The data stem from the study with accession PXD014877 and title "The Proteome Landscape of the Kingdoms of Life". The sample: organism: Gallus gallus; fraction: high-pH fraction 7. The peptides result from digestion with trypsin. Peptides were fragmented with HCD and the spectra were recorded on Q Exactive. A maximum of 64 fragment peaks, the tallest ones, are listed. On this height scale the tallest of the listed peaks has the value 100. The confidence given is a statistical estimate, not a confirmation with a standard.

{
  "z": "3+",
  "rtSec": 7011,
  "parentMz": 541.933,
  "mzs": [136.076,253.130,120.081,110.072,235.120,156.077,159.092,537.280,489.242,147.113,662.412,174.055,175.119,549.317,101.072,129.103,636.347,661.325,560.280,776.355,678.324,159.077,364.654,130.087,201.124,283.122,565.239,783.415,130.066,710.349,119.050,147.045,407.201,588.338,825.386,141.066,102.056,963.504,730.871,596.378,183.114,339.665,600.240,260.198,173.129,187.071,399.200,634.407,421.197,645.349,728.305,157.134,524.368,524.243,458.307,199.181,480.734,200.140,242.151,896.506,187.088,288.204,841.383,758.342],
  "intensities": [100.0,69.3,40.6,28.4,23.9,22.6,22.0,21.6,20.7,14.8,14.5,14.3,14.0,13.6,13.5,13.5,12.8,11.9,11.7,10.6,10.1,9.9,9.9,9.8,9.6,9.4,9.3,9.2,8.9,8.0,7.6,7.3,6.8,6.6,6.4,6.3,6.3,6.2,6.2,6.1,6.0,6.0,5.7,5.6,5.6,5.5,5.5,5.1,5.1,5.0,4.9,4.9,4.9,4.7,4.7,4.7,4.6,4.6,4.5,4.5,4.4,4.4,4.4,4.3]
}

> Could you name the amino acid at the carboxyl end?
Histidine, i.e. H.

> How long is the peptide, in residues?
A total of 14 residues.

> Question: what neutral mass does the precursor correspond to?
1622.777 Da, i.e. (m/z − 1.00728) × 3.

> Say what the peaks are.
156.077 y1 +H | 253.130 y2 +P | 537.280 y5 +GNL | 636.347 y6 +V | 783.415 y7 +F | 896.506 y8 +L | 730.871 y13^2+ | 600.240 b5 | 728.305 b6 +Q | 364.654 b6^2+ | 841.383 b7 +L | 421.197 b7^2+ | 235.120 y2-18 | 242.151 internal QL | 565.239 internal PDSHQ | 678.324 internal PDSHQL | 101.072 immonium Q | 110.072 immonium H | 120.081 immonium F | 136.076 immonium Y

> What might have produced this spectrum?
YPDSHQLFVGNLPH
Est. probability: 99%
Competing matches: -

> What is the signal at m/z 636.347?
The ion observed at m/z 636.347 is y6. It represents the last 6 residues (VGNLPH), charge 1+.